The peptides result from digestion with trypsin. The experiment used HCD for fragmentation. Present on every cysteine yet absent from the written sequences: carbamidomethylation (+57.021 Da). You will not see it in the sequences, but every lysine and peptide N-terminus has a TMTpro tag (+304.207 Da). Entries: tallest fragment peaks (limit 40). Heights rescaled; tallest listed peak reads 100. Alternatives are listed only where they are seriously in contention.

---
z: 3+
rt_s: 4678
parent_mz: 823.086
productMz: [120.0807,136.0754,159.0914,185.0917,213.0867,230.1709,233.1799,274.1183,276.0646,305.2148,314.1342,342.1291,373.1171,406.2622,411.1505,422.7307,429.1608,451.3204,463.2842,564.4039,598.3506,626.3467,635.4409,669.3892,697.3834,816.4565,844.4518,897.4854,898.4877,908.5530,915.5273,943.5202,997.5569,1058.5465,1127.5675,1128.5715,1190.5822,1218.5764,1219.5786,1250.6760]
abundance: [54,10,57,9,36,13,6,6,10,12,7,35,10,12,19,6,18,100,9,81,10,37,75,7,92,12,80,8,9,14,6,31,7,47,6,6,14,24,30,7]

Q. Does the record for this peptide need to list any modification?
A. Modifications to report: none.

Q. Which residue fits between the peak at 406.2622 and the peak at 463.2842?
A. Subtraction gives 57.0220, which matches the residue mass of glycine (G) (57.0215).

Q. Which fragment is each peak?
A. y1 451.3204 | y2 564.4039 | y3 635.4409 | y5 908.5530 | b1 406.2622 | b2 463.2842 | b3 626.3467 | b4 697.3834 | b5 844.4518 | b6 943.5202 | b7 1058.5465 | b8 1218.5764 | a3 598.3506 | a4 669.3892 | a5 816.4565 | a6 915.5273 | a8 1190.5822 | internal PD-CO 185.0917 | internal PD 213.0867 | internal SW 274.1183 | internal DC 276.0646 | internal PDE 342.1291 | internal DCP 373.1171 | internal PDES 429.1608 | Imm-F 120.0807 | Imm-Y 136.0754 | Imm-W 159.0914 | cleaved tag 305.2148 | b8 iso1 1219.5786

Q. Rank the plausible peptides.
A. TGYAFVDCPDESWALK
Estimated confidence: 99%

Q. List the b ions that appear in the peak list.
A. b1, b2, b3, b4, b5, b6, b7 and b8.

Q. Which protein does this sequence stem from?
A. Insulin-like growth factor 2 mRNA-binding protein 3 (IGF2BP3, O00425), residues 37 to 52.

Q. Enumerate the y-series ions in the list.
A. y1, y2, y3 and y5.

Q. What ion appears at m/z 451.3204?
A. It is y1 at m/z 451.3204: the last residue (K), charge 1+.